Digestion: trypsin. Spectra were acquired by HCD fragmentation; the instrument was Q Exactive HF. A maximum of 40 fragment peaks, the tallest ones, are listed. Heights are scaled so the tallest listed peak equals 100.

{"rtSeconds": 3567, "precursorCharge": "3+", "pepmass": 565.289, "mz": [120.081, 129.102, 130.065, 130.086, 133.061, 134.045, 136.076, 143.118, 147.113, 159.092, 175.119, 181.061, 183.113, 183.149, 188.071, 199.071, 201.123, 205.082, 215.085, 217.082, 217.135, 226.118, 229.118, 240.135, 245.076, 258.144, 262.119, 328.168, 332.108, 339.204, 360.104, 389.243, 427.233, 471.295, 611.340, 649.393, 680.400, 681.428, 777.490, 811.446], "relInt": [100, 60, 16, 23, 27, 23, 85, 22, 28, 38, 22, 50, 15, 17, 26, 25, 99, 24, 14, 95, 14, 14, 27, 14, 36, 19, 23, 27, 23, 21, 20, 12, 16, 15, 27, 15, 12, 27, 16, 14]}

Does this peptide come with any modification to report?
No reportable modification.

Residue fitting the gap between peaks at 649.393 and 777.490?
It works out to 128.097, which fits lysine (K) (residue mass 128.095).

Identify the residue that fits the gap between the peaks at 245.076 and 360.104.
The residue mass of aspartate (D) is 115.027, which matches the gap of 115.028.

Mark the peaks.
- 120.081: F immonium
- 129.102: y1-18
- 130.086: y1-17
- 147.113: y1
- 217.082: a2
- 245.076: b2
- 258.144: y2-18
- 332.108: a3
- 360.104: b3
- 389.243: y3
- 611.340: y10(2+)
- 649.393: y5
- 777.490: y6

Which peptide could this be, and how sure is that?
* DEDISEDIKFLLEK | confident